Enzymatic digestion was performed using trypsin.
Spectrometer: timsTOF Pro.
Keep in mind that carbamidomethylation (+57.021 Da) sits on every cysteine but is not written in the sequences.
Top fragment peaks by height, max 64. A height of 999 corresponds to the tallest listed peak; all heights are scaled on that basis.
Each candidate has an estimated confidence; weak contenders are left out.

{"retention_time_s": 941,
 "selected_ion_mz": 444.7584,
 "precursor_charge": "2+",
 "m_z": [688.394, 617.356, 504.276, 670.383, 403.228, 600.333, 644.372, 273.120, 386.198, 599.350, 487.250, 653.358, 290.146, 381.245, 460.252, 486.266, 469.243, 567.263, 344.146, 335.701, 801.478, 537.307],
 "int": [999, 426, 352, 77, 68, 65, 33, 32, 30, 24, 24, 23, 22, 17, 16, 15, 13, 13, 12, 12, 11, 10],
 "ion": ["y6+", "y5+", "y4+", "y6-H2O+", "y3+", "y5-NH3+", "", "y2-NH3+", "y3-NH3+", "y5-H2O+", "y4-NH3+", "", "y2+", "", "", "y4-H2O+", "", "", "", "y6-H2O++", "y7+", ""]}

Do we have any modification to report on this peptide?
Modifications to report: none.

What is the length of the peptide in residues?
Number of residues: 8.

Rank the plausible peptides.
SLALTIDR (almost certain, 99%)

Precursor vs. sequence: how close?
By calculation the m/z is 444.7611, which means an error of -6.1 ppm.